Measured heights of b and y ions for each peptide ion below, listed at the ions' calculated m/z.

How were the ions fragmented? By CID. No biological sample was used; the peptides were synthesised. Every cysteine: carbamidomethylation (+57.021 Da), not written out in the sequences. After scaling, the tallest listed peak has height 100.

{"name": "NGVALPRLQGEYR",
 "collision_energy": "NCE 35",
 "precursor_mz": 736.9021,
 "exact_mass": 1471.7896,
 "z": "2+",
 "peakList": [[271.140, 7, "b3"], [338.182, 52, "y2"], [342.177, 5, "b4"], [383.198, 1, "y6++"], [411.253, 2, "b8++"], [455.261, 1, "b5"], [461.249, 3, "y7++"], [467.225, 3, "y3"], [475.283, 2, "b9++"], [509.775, 5, "y8++"], [524.246, 4, "y4"], [552.314, 3, "b6"], [566.317, 3, "y9++"], [568.315, 2, "b11++"], [601.836, 100, "y10++"], [651.370, 10, "y11++"], [652.305, 11, "y5"], [679.881, 13, "y12++"], [708.415, 56, "b7"], [765.389, 8, "y6"], [821.499, 3, "b8"], [921.490, 2, "y7"], [949.558, 4, "b9"], [1006.579, 3, "b10"], [1018.543, 4, "y8"], [1131.627, 1, "y9"], [1135.622, 83, "b11"], [1202.664, 2, "y10"], [1298.685, 9, "b12"], [1301.732, 1, "y11"]]}

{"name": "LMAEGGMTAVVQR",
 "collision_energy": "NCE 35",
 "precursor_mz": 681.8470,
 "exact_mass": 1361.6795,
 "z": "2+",
 "peakList": [[245.132, 13, "b2"], [303.178, 17, "y2"], [316.169, 10, "b3"], [337.203, 1, "y6++"], [402.246, 58, "y3"], [431.234, 1, "y8++"], [445.212, 16, "b4"], [459.745, 1, "y9++"], [501.314, 50, "y4"], [502.233, 13, "b5"], [524.266, 4, "y10++"], [559.254, 8, "b6"], [559.785, 60, "y11++"], [572.352, 45, "y5"], [625.305, 13, "y12++"], [673.399, 69, "y6"], [690.295, 8, "b7"], [791.343, 14, "b8"], [804.440, 26, "y7"], [861.461, 42, "y8"], [862.380, 31, "b9"], [918.483, 100, "y9"], [961.448, 33, "b10"], [1047.525, 35, "y10"], [1060.517, 14, "b11"], [1118.562, 58, "y11"], [1188.575, 9, "b12"], [1249.603, 1, "y12"]]}

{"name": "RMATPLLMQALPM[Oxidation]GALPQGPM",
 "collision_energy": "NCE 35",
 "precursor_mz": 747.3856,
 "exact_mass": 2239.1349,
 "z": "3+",
 "peakList": [[247.111, 20, "y2"], [279.147, 3, "b5++"], [288.149, 1, "b2"], [304.133, 7, "y3"], [359.186, 1, "b3"], [392.231, 1, "b7++"], [432.191, 3, "y4"], [457.751, 10, "b8++"], [460.234, 2, "b4"], [521.780, 7, "b9++"], [529.244, 44, "y5"], [557.286, 25, "b5"], [557.299, 25, "b10++"], [613.841, 34, "b11++"], [642.328, 9, "y6"], [662.367, 7, "b12++"], [670.370, 11, "b6"], [713.365, 11, "y7"], [735.885, 16, "b13++"], [764.396, 3, "b14++"], [770.387, 8, "y8"], [783.455, 16, "b7"], [799.914, 8, "b15++"], [856.456, 93, "b16++"], [904.983, 5, "b17++"], [917.422, 7, "y9"], [969.012, 40, "b18++"], [997.523, 100, "b19++"], [1014.475, 41, "y10"], [1042.554, 3, "b9"], [1046.049, 13, "b20++"], [1113.591, 2, "b10"], [1127.559, 6, "y11"], [1198.596, 4, "y12"], [1226.675, 3, "b11"], [1323.728, 1, "b12"], [1326.654, 8, "y13"], [1711.906, 1, "b16"]]}

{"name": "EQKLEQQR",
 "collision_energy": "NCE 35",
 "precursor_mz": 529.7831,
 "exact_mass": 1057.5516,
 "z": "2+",
 "peakList": [[175.119, 21, "y1"], [258.108, 16, "b2"], [303.178, 30, "y2"], [314.669, 7, "b5++"], [337.185, 3, "y5++"], [378.698, 15, "b6++"], [401.233, 59, "y6++"], [431.236, 60, "y3"], [442.727, 25, "b7++"], [465.262, 63, "y7++"], [560.279, 100, "y4"], [628.330, 15, "b5"], [673.363, 79, "y5"], [801.458, 33, "y6"], [884.447, 9, "b7"], [929.516, 4, "y7"]]}

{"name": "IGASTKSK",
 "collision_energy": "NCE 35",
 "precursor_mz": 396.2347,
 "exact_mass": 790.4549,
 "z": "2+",
 "peakList": [[147.113, 5, "y1"], [171.113, 33, "b2"], [232.147, 1, "y4++"], [234.145, 7, "y2"], [242.150, 12, "b3"], [275.663, 2, "y5++"], [311.182, 37, "y6++"], [323.182, 2, "b7++"], [329.182, 4, "b4"], [339.693, 55, "y7++"], [362.240, 5, "y3"], [430.230, 3, "b5"], [463.287, 19, "y4"], [550.320, 42, "y5"], [558.325, 6, "b6"], [621.357, 59, "y6"], [645.357, 7, "b7"], [678.378, 100, "y7"]]}

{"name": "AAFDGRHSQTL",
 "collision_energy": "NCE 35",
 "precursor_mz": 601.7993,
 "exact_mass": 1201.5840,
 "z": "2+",
 "peakList": [[233.150, 6, "y2"], [290.150, 10, "b3"], [293.153, 1, "y5++"], [309.653, 1, "b6++"], [361.208, 6, "y3"], [371.204, 11, "y6++"], [378.183, 4, "b7++"], [399.714, 14, "y7++"], [405.177, 7, "b4"], [448.240, 10, "y4"], [457.228, 32, "y8++"], [462.198, 11, "b5"], [485.728, 29, "b9++"], [530.762, 90, "y9++"], [536.252, 100, "b10++"], [566.281, 35, "y10++"], [585.299, 29, "y5"], [618.299, 4, "b6"], [741.400, 2, "y6"], [755.358, 18, "b7"], [798.422, 22, "y7"], [842.390, 18, "b8"], [913.449, 25, "y8"], [970.449, 6, "b9"], [1060.517, 3, "y9"], [1071.497, 1, "b10"]]}

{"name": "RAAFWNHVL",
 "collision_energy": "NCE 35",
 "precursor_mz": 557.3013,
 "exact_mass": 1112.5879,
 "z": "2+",
 "peakList": [[228.146, 1, "b2"], [231.170, 2, "y2"], [299.183, 1, "b3"], [368.229, 2, "y3"], [373.690, 1, "b6++"], [408.214, 1, "y6++"], [442.220, 100, "b7++"], [446.251, 2, "b4"], [479.251, 1, "y8++"], [482.272, 1, "y4"], [491.754, 83, "b8++"], [632.330, 2, "b5"], [668.352, 1, "y5"], [746.373, 16, "b6"], [815.420, 1, "y6"], [883.432, 10, "b7"], [886.457, 1, "y7"], [957.494, 1, "y8"], [982.501, 1, "b8"]]}

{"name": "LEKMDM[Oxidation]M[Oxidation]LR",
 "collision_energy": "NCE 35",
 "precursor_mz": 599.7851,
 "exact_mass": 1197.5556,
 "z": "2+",
 "peakList": [[175.119, 4, "y1"], [243.134, 6, "b2"], [288.203, 4, "y2"], [309.152, 1, "b5++"], [349.154, 7, "y5++"], [371.229, 8, "b3"], [414.674, 4, "y6++"], [435.238, 9, "y3"], [456.187, 3, "b7++"], [478.722, 100, "y7++"], [502.269, 15, "b4"], [512.729, 5, "b8++"], [543.243, 26, "y8++"], [582.274, 37, "y4"], [617.296, 7, "b5"], [697.301, 1, "y5"], [764.332, 31, "b6"], [828.341, 62, "y6"], [911.367, 4, "b7"], [956.436, 18, "y7"], [1024.451, 6, "b8"], [1085.479, 1, "y8"]]}

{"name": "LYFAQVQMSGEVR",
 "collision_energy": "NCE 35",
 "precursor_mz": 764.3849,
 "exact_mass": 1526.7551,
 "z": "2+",
 "peakList": [[274.187, 11, "y2"], [277.155, 11, "b2"], [403.230, 5, "y3"], [424.223, 14, "b3"], [453.229, 1, "y8++"], [460.251, 28, "y4"], [495.260, 12, "b4"], [517.258, 4, "y9++"], [547.283, 47, "y5"], [552.777, 2, "y10++"], [623.319, 17, "b5"], [626.311, 37, "y11++"], [678.324, 48, "y6"], [707.843, 6, "y12++"], [722.387, 51, "b6"], [806.383, 100, "y7"], [850.446, 22, "b7"], [905.451, 62, "y8"], [981.486, 24, "b8"], [1033.510, 43, "y9"], [1068.518, 18, "b9"], [1104.547, 38, "y10"], [1125.540, 5, "b10"], [1251.615, 21, "y11"], [1254.582, 11, "b11"], [1353.651, 12, "b12"], [1414.678, 1, "y12"]]}

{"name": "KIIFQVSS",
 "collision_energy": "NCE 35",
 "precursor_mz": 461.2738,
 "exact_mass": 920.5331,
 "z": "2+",
 "peakList": [[193.082, 31, "y2"], [242.186, 5, "b2"], [292.150, 22, "y3"], [315.702, 3, "b5++"], [355.270, 53, "b3"], [365.237, 10, "b6++"], [408.753, 80, "b7++"], [420.209, 20, "y4"], [502.339, 23, "b4"], [567.277, 50, "y5"], [630.397, 56, "b5"], [680.361, 9, "y6"], [729.466, 100, "b6"], [793.445, 1, "y7"], [816.498, 43, "b7"]]}

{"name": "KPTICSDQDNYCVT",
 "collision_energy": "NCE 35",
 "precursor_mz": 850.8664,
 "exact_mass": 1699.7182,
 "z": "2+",
 "peakList": [[327.203, 1, "b3"], [379.165, 6, "y3"], [440.287, 8, "b4"], [523.235, 1, "b9++"], [542.228, 2, "y4"], [580.256, 1, "b10++"], [600.317, 6, "b5"], [656.271, 3, "y5"], [661.788, 7, "b11++"], [687.349, 10, "b6"], [741.803, 31, "b12++"], [771.298, 1, "y6"], [791.337, 100, "b13++"], [802.376, 13, "b7"], [899.356, 6, "y7"], [930.435, 6, "b8"], [1014.383, 2, "y8"], [1045.462, 9, "b9"], [1101.415, 2, "y9"], [1159.505, 10, "b10"], [1261.446, 7, "y10"], [1322.568, 25, "b11"], [1374.530, 1, "y11"], [1475.578, 2, "y12"], [1482.599, 7, "b12"], [1572.630, 1, "y13"], [1581.667, 1, "b13"]]}

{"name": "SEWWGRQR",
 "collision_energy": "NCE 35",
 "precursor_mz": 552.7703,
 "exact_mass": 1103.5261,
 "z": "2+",
 "peakList": [[175.119, 9, "y1"], [217.082, 5, "b2"], [258.654, 3, "y4++"], [303.178, 7, "y2"], [351.693, 4, "y5++"], [401.685, 1, "b6++"], [403.161, 12, "b3"], [444.733, 100, "y6++"], [459.279, 7, "y3"], [509.254, 19, "y7++"], [516.300, 30, "y4"], [589.241, 5, "b4"], [646.262, 2, "b5"], [702.379, 8, "y5"], [802.363, 8, "b6"], [888.459, 2, "y6"], [930.422, 14, "b7"], [1017.501, 1, "y7"]]}

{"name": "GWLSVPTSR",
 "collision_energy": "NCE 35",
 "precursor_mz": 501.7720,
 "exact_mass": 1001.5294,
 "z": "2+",
 "peakList": [[175.119, 3, "y1"], [230.629, 1, "y4++"], [244.108, 24, "b2"], [262.151, 1, "y2"], [280.164, 1, "y5++"], [357.192, 21, "b3"], [363.199, 1, "y3"], [380.222, 2, "y7++"], [444.224, 10, "b4"], [460.251, 100, "y4"], [473.261, 2, "y8++"], [543.293, 49, "b5"], [559.320, 11, "y5"], [640.345, 1, "b6"], [646.352, 41, "y6"], [741.393, 6, "b7"], [759.436, 20, "y7"], [828.425, 1, "b8"]]}

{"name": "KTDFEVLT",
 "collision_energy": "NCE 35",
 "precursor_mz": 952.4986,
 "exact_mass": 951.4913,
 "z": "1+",
 "peakList": [[332.218, 1, "y3"], [345.177, 2, "b3"], [461.261, 1, "y4"], [492.245, 2, "b4"], [608.329, 1, "y5"], [621.288, 11, "b5"], [720.356, 43, "b6"], [723.356, 1, "y6"], [824.404, 1, "y7"], [833.440, 100, "b7"]]}